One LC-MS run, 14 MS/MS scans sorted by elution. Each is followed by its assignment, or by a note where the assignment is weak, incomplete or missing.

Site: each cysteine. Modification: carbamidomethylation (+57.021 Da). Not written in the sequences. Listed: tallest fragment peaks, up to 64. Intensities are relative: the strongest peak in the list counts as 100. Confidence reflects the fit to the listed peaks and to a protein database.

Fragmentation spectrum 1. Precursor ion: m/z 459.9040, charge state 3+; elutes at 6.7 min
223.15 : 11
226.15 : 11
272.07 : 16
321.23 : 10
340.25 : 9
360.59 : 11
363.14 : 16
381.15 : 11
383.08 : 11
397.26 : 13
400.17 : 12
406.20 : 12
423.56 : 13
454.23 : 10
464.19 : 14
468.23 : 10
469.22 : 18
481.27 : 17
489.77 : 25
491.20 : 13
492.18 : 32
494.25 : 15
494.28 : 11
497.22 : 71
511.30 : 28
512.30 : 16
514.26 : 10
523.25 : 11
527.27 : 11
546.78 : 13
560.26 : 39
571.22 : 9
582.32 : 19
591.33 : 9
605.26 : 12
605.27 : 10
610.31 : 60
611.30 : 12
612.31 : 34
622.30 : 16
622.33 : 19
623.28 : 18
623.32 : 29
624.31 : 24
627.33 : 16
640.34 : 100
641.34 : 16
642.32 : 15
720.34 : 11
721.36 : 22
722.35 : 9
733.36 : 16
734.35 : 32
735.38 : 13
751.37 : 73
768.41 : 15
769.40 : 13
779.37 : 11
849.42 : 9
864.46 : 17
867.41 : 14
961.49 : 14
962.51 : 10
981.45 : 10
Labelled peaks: y3+ +HIK at 397.26 | y4+ +N at 511.30 | y5+ +E at 640.34 | y6+ +Q at 768.41 | y8++ +PL at 489.77 | b2+ +(-18.01)-EC at 272.07 | b3+ +K at 400.17 | b4+ +P at 497.22 | b5+ +L at 610.31 | b7+ +QE at 867.41 | b8+ +N at 981.45 | y4-NH3+ at 494.28 | y5-H2O+ at 622.33 | y5-NH3+ at 623.32 | y6-NH3+ at 751.37 | y7-NH3+ at 864.46 | y8-NH3+ at 961.49 | y8-NH3++ at 481.27 | b6-H2O+ at 720.34 | a4+ at 469.22 | prec-NH3+++ at 454.23 | int(KP) at 226.15
Possible sequences:
1. (-18.01)-ECKPLQENHIK 0.75

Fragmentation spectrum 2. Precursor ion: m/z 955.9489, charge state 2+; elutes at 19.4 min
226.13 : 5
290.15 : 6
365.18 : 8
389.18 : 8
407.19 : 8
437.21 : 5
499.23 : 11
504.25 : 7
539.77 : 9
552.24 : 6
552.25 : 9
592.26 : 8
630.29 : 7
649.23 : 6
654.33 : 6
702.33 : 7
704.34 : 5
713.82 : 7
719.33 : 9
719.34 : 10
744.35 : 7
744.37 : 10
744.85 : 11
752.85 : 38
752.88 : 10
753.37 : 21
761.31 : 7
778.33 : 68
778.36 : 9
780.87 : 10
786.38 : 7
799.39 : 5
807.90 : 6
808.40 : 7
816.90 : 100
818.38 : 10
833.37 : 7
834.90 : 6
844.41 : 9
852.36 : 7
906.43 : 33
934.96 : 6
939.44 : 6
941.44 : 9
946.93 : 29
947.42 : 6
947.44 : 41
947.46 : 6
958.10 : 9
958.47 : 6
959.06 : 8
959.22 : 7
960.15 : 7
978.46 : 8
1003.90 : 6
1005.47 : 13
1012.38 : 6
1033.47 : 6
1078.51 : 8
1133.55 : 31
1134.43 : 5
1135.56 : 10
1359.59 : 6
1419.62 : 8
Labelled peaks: no assignments
Possible sequences: not identified

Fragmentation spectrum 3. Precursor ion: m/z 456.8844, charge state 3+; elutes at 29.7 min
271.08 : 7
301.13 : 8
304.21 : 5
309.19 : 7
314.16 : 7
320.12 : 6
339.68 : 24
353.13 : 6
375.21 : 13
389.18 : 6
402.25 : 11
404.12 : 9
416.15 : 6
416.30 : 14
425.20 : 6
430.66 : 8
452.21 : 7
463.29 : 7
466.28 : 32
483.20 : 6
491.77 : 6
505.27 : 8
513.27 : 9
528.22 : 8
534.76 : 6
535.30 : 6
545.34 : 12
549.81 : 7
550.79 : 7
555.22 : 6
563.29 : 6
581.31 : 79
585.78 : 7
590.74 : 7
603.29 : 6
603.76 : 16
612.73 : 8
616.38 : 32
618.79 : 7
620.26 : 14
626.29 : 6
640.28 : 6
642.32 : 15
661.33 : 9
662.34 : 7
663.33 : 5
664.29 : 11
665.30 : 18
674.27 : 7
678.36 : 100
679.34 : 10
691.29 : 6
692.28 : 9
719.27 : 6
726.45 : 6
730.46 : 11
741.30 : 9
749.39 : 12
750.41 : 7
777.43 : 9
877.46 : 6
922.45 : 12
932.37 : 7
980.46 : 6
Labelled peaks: y3+ +YKR at 466.28 | y4+ +D at 581.31 | y5+ +P at 678.36 | y5++ at 339.68 | y6+ +A at 749.39 | y6++ at 375.21 | y9++ +FGD at 534.76 | y10++ +H at 603.29 | b2+ +YH at 301.13 | b6+ at 691.29 | y4-H2O+ at 563.29 | y5-NH3+ at 661.33
Possible sequences:
1. YHFGDAPDYKR 0.99
Molecular formula: C63H85N17O18
Calculated monoisotopic mass: 1367.6258 Da

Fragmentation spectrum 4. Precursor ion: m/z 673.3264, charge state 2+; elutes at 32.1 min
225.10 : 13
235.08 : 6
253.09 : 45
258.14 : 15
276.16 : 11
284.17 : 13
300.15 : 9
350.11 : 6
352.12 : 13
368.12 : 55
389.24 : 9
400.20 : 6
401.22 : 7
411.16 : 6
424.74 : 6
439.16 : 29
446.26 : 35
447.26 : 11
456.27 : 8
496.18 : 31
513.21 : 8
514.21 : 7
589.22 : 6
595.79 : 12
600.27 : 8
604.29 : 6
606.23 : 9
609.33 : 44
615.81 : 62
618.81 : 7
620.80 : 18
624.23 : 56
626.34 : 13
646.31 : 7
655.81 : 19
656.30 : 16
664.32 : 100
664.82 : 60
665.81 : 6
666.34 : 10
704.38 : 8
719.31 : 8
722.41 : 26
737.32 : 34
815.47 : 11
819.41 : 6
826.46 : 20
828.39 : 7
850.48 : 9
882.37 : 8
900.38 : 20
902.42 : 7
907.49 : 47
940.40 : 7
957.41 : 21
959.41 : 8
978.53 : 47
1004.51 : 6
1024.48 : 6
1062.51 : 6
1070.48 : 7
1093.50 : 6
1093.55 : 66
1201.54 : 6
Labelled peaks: y2+ +EK at 276.16 | y3+ +L at 389.24 | y4+ +G at 446.26 | y5+ +Y at 609.33 | y6+ +L at 722.41 | y7+ +Q at 850.48 | y8+ +G at 907.49 | y9+ +A at 978.53 | y10+ +D at 1093.55 | y11++ +H at 615.81 | b2+ +DH at 253.09 | b3+ +D at 368.12 | b4+ +A at 439.16 | b5+ +G at 496.18 | b6+ +Q at 624.23 | b7+ +L at 737.32 | b8+ +Y at 900.38 | b9+ +G at 957.41 | b10+ +L at 1070.48 | b11++ +E at 600.27 | y2-H2O+ at 258.14 | b2-H2O+ at 235.08 | b3-H2O+ at 350.11 | b6-H2O+ at 606.23 | b7-H2O+ at 719.31 | b8-H2O+ at 882.37 | a2+ at 225.10 | a4+ at 411.16 | prec-H2O++ at 664.32 | prec-NH3++ at 664.82 | int(GLE) at 300.15 | int(LYGL) at 447.26
Possible sequences:
1. DHDAGQLYGLEK 0.75

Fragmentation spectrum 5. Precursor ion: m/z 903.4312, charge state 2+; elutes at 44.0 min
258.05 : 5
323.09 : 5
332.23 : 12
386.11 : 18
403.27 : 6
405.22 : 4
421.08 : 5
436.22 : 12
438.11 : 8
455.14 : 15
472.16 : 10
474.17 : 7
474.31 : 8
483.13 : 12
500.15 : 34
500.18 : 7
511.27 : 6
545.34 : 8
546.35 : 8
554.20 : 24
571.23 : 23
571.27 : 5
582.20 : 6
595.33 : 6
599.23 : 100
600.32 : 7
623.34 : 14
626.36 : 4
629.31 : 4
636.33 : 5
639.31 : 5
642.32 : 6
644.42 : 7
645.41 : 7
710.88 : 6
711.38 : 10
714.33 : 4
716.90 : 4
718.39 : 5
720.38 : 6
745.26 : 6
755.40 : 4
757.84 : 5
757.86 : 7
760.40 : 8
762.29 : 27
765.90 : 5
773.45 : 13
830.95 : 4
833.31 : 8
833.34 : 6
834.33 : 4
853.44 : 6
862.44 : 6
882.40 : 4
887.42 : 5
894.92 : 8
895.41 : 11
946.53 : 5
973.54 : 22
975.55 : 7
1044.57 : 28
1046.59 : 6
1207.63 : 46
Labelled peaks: y3+ +GKK at 332.23 | y4+ +A at 403.27 | y5+ +A at 474.31 | y6+ +A at 545.34 | y7+ +V at 644.42 | y8+ +E at 773.45 | y10+ +AE at 973.54 | y11+ +A at 1044.57 | y12+ +Y at 1207.63 | y14++ +NV at 710.88 | b2+ +CN(-17.03) at 258.05 | b3+ +Q at 386.11 | b4+ +N at 500.15 | b5+ +V at 599.23 | b6+ +Y at 762.29 | b7+ +A at 833.31 | y15-H2O++ at 765.90 | b4-NH3+ at 483.13 | b5-NH3+ at 582.20 | b6-NH3+ at 745.26 | a4+ at 472.16 | a5+ at 571.23 | prec-NH3++ at 894.92 | int(VYAA) at 405.22 | y14++ M+1 at 711.38
Possible sequences:
1. CN(-17.03)QNVYAAEEVAAAGKK 0.50
2. CNQ(-17.03)NVYAAEEVAAAGKK 0.25
The fragments leave the site open.

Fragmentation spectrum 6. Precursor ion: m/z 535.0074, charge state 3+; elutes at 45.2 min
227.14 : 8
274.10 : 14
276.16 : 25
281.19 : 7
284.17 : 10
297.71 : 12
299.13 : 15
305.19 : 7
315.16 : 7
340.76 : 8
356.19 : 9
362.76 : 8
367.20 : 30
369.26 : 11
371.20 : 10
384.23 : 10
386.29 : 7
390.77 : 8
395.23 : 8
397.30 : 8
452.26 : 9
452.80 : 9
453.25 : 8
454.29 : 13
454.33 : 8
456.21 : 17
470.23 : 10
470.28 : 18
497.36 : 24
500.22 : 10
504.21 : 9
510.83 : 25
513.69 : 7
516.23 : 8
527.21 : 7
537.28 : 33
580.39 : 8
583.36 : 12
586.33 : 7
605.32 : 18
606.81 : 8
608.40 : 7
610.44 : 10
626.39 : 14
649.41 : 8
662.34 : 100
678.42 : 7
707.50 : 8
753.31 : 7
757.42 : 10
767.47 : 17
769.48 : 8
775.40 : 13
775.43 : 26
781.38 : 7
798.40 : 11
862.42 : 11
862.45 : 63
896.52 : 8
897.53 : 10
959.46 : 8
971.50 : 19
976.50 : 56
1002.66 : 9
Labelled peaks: y2+ +HK at 284.17 | y3+ +S at 371.20 | y4+ +V at 470.28 | y5+ +L at 583.36 | y7+ +AL at 767.47 | y8+ +E at 896.52 | b3+ +R(+14.02)VV at 369.26 | b4+ +K at 497.36 | b5++ +P at 297.71 | b6+ +L at 707.50 | b8++ +EA at 454.29 | b9++ +L at 510.83 | y4-H2O+ at 452.26 | y4-NH3+ at 453.25 | y6-H2O+ at 678.42 | b9-H2O+ at 1002.66 | b11-NH3++ at 608.40
Possible sequences:
1. R(+14.02)VVKPLEALLVSHK 0.85
Molecular formula: C74H131N21O18
Calculated monoisotopic mass: 1601.9981 Da

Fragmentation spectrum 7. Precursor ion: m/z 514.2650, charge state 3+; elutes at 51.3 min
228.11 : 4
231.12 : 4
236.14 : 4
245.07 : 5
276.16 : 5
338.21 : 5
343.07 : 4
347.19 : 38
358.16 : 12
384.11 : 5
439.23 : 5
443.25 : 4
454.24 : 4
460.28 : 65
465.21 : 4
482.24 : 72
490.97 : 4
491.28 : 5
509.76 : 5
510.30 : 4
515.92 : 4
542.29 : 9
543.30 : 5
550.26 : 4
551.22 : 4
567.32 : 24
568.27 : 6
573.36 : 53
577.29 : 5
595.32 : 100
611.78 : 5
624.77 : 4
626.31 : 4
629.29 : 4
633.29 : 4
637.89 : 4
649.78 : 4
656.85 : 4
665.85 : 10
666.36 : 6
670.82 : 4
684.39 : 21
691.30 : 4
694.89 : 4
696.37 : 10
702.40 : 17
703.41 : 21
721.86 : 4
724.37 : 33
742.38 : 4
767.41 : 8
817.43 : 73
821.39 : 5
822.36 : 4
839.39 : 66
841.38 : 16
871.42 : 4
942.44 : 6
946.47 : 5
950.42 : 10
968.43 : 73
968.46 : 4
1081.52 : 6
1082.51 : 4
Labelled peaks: y2+ +EK at 276.16 | y3+ +A at 347.19 | y4+ +L at 460.28 | y5+ +L at 573.36 | y6+ +E at 702.40 | y7+ +D at 817.43 | y8+ +E at 946.47 | y11++ +DRL at 665.85 | b4+ at 482.24 | b5+ +L at 595.32 | b6+ +E at 724.37 | b7+ +D at 839.39 | b8+ +E at 968.43 | b9+ +L at 1081.52 | y4-NH3+ at 443.25 | y6-H2O+ at 684.39 | y11-H2O++ at 656.85 | b4-NH3+ at 465.21 | b7-NH3+ at 822.36 | b8-H2O+ at 950.42 | a4+ at 454.24 | a5+ at 567.32 | a6+ at 696.37 | int(LED) at 358.16
Possible sequences:
1. (-18.01)-EVDRLEDELLAEK 0.70

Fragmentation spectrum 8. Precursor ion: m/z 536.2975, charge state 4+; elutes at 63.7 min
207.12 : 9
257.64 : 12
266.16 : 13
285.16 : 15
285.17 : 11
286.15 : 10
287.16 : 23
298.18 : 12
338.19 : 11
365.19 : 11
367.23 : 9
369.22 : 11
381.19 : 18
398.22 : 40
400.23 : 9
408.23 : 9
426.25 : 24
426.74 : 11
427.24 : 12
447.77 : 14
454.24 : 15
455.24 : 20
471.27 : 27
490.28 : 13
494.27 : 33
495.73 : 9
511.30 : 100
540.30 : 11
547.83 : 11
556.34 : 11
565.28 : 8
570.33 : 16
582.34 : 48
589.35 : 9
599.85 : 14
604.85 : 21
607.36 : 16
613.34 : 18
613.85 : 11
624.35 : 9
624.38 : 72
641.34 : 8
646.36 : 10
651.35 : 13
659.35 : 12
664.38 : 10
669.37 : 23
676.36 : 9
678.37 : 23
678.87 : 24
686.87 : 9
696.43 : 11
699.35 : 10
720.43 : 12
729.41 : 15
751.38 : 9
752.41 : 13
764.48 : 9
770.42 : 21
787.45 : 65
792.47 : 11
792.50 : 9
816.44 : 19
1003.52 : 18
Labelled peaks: no assignments
Possible sequences: unidentified

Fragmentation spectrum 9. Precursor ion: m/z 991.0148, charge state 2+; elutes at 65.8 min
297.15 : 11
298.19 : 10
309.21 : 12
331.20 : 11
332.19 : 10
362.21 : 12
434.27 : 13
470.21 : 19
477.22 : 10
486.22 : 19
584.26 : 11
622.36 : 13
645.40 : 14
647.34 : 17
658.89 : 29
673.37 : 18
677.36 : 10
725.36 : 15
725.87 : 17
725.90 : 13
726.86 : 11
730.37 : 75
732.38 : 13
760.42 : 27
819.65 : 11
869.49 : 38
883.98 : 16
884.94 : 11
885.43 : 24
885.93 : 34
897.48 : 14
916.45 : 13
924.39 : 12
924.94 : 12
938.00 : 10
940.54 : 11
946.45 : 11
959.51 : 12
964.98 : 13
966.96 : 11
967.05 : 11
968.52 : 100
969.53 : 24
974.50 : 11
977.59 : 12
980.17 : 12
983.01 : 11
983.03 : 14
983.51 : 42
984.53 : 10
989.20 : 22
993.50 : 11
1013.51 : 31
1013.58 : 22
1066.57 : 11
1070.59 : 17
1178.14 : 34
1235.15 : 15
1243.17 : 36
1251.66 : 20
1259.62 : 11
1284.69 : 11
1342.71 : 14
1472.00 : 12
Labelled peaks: no assignments
Possible sequences: no reliable match

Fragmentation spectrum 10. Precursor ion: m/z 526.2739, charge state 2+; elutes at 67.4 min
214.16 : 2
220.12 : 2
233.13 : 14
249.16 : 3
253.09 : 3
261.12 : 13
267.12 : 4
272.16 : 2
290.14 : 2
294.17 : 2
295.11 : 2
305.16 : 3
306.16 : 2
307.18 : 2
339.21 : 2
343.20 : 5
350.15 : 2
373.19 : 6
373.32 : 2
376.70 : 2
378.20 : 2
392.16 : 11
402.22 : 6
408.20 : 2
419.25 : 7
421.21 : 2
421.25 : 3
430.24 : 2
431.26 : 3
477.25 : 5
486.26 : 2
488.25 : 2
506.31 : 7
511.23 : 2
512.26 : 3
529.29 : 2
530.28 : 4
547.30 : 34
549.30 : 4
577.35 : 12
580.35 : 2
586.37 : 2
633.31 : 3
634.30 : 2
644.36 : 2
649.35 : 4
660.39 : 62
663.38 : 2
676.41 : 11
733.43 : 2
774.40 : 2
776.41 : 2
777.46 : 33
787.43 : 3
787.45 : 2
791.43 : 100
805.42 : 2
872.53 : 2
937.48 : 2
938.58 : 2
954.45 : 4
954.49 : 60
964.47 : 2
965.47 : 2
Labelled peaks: y2+ +MR at 306.16 | y3+ +I at 419.25 | y4+ +Q at 547.30 | y5+ +I at 660.39 | y6+ +M at 791.43 | y7+ +Y at 954.49 | b2+ +PY at 261.12 | b3+ +M at 392.16 | b5+ +IQ at 633.31 | y3-NH3+ at 402.22 | y4-H2O+ at 529.29 | y4-NH3+ at 530.28 | y6-NH3+ at 774.40 | a2+ at 233.13 | int(YM-CO) at 267.12 | int(YM) at 295.11 | int(MIQ) at 373.19 | int(YMI) at 408.20
Possible sequences:
1. PYMIQIMR 0.99
Molecular formula: C47H78N12O11S2
Calculated monoisotopic mass: 1050.5354 Da

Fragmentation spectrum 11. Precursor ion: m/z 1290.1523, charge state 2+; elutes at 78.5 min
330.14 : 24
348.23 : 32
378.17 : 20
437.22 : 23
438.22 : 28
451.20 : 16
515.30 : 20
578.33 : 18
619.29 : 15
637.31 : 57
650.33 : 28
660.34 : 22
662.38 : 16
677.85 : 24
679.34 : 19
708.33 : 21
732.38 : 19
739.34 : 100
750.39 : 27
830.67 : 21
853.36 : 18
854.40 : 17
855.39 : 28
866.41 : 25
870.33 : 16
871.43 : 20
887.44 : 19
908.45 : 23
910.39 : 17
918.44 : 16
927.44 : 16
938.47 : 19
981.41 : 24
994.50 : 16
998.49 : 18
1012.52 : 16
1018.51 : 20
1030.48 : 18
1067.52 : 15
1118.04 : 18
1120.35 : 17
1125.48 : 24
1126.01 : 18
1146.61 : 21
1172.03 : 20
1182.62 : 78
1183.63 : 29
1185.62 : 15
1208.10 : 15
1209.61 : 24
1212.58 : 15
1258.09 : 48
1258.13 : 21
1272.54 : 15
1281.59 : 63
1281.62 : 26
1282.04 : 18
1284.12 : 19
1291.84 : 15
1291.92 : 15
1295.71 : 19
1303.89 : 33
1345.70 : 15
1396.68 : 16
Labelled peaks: y11+ at 1182.62 | y12+ +L at 1295.71 | b4+ at 437.22 | b10+ at 1067.52 | b13+ +SEL at 1396.68 | y4-H2O+ at 515.30 | b23-NH3++ at 1208.10
Possible sequences:
1. HGLEVTEMAVSELPGNPNAVWTVK picked at isotope +1 0.50

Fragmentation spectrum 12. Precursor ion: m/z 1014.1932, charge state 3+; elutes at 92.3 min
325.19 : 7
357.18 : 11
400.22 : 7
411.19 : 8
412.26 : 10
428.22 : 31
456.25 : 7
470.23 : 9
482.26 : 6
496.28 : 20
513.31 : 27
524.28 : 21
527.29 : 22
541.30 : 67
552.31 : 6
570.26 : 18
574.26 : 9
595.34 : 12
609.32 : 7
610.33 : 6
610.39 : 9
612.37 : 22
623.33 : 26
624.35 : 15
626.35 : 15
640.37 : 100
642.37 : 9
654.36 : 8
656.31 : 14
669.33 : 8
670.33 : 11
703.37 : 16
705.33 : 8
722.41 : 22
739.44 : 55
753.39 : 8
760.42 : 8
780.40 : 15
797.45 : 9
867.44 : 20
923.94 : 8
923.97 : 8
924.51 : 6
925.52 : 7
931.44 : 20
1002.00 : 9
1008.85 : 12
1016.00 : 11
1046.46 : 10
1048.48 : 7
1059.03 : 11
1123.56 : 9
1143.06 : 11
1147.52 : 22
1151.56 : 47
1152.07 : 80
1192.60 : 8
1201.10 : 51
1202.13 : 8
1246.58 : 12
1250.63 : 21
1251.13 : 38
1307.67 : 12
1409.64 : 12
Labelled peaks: y4+ at 470.23 | y5+ +W at 656.31 | y7+ +FQ at 931.44 | y17++ at 1016.00 | b4+ at 428.22 | b5+ +L at 541.30 | b22++ at 1192.60 | b4-NH3+ at 411.19 | b5-NH3+ at 524.28 | a4+ at 400.22
Possible sequences:
1. LAENLSVGPQGVDPIRYVAEFQWDHAK picked at isotope +1 0.55

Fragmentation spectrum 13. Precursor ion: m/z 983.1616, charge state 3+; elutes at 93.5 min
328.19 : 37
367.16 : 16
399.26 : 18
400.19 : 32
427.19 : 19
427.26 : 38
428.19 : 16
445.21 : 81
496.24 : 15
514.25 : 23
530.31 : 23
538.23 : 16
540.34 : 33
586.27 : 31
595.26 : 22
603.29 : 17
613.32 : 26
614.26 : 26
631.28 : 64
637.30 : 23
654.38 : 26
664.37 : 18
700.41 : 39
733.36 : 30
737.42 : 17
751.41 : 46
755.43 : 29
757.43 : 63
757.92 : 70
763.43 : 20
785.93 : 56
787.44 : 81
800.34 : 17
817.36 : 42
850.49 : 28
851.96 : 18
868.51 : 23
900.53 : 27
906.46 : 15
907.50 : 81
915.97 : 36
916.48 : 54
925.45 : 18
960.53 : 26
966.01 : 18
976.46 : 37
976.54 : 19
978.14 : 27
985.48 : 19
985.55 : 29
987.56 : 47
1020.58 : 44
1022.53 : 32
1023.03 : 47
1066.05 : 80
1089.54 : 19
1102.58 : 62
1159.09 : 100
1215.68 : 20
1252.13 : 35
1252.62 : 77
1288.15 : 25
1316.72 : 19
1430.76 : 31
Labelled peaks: y6+ at 751.41 | y8+ +GV at 907.50 | y9+ +L at 1020.58 | y14++ at 757.43 | y15++ +G at 785.93 | y17++ +EM at 915.97 | y19++ +NV at 1022.53 | y20++ +S at 1066.05 | y21++ +W at 1159.09 | y22++ +W at 1252.13 | b5+ at 445.21 | b6+ +W at 631.28 | b7+ +W at 817.36 | b5-H2O+ at 427.19 | b6-NH3+ at 614.26 | b7-NH3+ at 800.34 | a6+ at 603.29 | int(GPPD) at 367.16 | y14++ M+1 at 757.92 | y17++ M+1 at 916.48 | y19++ M+1 at 1023.03 | y22++ M+1 at 1252.62
Possible sequences:
1. ASTNAWWSNVEMGPPDAILGVTEAFKR 0.90
Molecular formula: C132H199N35O40S
Calculated monoisotopic mass: 2946.4334 Da

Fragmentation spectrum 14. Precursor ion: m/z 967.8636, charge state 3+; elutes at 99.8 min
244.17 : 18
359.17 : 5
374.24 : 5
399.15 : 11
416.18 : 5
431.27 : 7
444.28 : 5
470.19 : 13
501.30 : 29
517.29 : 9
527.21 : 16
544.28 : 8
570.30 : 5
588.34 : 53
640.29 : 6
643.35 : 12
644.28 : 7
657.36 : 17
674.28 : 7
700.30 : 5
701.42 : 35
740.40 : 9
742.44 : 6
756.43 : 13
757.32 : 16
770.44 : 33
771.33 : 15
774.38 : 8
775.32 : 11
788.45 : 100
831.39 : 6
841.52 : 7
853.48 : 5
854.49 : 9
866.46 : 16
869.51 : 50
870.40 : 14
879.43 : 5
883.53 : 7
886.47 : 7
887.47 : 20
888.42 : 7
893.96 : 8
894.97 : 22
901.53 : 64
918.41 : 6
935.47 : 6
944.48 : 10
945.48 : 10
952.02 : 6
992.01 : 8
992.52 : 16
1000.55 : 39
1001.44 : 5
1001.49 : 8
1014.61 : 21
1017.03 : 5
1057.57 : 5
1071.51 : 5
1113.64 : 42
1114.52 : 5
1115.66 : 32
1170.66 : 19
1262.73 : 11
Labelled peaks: no assignments
Possible sequences: no reliable match

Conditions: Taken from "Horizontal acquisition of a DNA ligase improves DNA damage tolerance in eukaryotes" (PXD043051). The biological source of the sample is Adineta vaga. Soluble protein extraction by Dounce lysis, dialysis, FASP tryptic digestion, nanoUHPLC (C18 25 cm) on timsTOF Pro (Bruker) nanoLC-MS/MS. Conditions of this sample: material: whole animal soluble protein extract. Digestion protease: trypsin. What were the spectra measured on? timsTOF Pro.